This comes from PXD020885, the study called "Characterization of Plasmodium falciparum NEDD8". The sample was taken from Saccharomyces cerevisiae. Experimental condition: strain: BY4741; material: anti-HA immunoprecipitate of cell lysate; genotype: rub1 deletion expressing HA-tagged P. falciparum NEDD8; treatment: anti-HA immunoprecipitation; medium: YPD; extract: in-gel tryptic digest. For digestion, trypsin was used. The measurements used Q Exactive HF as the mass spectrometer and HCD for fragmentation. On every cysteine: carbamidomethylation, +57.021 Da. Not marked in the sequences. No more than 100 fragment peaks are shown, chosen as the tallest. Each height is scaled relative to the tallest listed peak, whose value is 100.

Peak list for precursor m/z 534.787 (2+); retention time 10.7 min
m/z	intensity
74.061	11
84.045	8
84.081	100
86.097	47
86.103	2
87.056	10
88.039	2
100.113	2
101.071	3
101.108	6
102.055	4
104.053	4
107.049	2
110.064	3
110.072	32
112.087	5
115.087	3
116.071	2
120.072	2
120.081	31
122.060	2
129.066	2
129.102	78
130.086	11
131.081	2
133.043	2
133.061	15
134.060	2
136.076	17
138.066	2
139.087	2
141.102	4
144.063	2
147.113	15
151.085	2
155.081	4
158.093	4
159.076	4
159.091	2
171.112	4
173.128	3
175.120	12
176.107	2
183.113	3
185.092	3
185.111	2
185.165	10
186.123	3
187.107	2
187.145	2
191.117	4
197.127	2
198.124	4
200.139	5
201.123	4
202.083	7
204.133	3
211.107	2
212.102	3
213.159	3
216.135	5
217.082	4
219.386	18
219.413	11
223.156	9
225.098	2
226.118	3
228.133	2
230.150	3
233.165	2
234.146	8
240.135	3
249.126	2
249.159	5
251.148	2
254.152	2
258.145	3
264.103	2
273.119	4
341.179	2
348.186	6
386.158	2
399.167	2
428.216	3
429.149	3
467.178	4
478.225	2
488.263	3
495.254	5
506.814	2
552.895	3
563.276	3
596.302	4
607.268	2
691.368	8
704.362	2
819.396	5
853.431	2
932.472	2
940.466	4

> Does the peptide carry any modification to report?
The answer is no.

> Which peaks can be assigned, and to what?
y1 +K at 147.113 | y2 +S at 234.146 | y3 +N at 348.186 | y4 +F at 495.254 | y5 +T at 596.302 | y8 +GSL at 853.431 | y9 +S at 940.466 | b2 +KS at 216.135 | y1-H2O at 129.102 | y1-NH3 at 130.086 | y4-NH3 at 478.225 | y6-H2O at 691.368 | b2-H2O at 198.124 | b5-H2O^2+ at 228.133 | b7-NH3 at 704.362 | a1 at 101.108 | int GSL-H2O at 240.135 | int GSL at 258.145 | imm T at 74.061 | imm K-NH3 at 84.081 | imm L/I at 86.097 | imm N at 87.056 | imm F at 120.081

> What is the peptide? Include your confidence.
KSGSLTFNSK
Certainty: 99%

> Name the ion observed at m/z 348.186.
Ion: y3. m/z: 348.186. Corresponds to the last 3 residues (NSK), charge 1+.